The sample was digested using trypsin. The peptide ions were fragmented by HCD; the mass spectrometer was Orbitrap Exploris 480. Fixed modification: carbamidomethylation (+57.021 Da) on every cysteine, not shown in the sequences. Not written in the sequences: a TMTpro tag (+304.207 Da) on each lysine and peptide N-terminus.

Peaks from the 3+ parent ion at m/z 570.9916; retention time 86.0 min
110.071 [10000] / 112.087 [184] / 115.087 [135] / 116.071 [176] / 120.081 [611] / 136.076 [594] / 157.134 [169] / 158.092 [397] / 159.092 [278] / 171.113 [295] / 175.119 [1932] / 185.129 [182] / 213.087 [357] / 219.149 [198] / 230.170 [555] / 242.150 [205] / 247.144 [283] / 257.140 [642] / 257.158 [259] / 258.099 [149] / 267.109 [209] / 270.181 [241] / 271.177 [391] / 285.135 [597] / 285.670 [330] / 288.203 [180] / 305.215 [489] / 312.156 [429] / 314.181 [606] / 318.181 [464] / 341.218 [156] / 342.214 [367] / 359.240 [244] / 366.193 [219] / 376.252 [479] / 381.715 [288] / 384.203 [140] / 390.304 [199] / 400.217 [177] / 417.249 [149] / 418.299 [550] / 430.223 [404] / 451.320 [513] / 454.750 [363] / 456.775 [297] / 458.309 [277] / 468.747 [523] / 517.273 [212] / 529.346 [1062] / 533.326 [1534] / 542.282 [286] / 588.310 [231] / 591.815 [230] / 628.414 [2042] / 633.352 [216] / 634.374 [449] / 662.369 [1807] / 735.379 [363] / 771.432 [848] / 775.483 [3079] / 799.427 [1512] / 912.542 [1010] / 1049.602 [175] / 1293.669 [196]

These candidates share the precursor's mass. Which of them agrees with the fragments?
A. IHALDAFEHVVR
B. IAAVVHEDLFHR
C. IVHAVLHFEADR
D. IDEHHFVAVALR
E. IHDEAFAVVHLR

D
The matched b and y ions number 3 for A, 3 for B, 3 for C, 19 for D and 8 for E.

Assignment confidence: very strong
Peak assignments: 110.071 imm(H); 112.087 imm(R-NH3); 120.081 imm(F); 157.134 int AL-CO; 158.092 y1-NH3; 171.113 int VA; 175.119 y1; 185.129 int AL; 219.149 int FV-CO; 242.150 int AVA; 247.144 int FV; 257.140 int HF-CO; 267.109 int EH; 270.181 int VAV; 271.177 y2-NH3; 285.135 int HF; 288.203 y2; 305.215 cleaved tag; 318.181 int FVA; 341.218 int VAVA; 342.214 y3-NH3; 359.240 y3; 384.203 int HFV; 390.304 a1; 400.217 b4^2; 417.249 int FVAV; 418.299 b1; 456.775 y8^2; 458.309 y4; 468.747 b5^2; 529.346 y5; 533.326 b2; 542.282 b6^2; 591.815 b7^2; 628.414 y6; 634.374 a3; 662.369 b3; 771.432 a4; 775.483 y7; 799.427 b4; 912.542 y8; 1049.602 y9; 1293.669 y11